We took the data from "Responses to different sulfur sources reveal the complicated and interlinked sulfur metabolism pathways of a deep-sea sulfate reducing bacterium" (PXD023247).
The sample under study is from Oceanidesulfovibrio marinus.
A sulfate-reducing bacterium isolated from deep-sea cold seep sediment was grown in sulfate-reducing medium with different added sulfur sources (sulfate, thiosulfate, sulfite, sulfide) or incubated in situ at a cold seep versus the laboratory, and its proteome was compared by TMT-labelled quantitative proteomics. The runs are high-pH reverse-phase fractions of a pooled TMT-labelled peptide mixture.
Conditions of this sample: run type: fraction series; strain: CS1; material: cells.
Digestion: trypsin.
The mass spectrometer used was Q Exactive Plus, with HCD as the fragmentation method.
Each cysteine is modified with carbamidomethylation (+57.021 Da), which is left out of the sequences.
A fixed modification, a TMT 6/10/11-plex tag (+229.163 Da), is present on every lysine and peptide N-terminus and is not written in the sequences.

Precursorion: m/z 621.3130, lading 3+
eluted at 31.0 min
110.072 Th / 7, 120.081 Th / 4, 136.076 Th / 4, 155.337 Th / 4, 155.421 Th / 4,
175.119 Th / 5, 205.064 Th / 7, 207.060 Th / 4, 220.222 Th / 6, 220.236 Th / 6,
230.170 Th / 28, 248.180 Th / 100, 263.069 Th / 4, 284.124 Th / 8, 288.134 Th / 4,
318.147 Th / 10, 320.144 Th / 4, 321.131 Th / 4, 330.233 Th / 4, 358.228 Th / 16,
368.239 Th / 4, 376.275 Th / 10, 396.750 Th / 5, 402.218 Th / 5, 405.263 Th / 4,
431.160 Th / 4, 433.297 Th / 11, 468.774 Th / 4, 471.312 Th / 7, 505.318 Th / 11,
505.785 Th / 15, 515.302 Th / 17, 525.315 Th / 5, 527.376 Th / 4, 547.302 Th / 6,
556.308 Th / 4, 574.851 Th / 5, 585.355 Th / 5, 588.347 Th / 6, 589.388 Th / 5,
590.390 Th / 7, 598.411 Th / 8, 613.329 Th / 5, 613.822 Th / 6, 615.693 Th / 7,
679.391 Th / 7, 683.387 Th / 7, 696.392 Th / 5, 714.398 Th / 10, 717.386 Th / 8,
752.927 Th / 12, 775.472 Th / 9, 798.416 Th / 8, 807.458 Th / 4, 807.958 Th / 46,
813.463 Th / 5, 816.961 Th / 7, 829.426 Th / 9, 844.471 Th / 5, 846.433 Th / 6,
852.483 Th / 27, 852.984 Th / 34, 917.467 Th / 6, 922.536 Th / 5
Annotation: 175.119 is y1; 230.170 is tag ion; 402.218 is b2; 515.302 is b3; 588.347 is y5; 683.387 is b5; 717.386 is y6; 798.416 is b6; 846.433 is y7; 917.467 is y8
Best candidate: GDIPADM[Oxidation]AEEAQTLR
Confidence: 90%
Also possible: none found
Molecular formula: C74[13C]4H129N20[15N]O29S | Precursor error: +4.4 ppm | Intensity explained: 15% | Backbone bonds with an ion: 9 of 14 | Protein's organism: Oceanidesulfovibrio marinus | Order taken from the database: G1-D2, P4-A5, A11-L14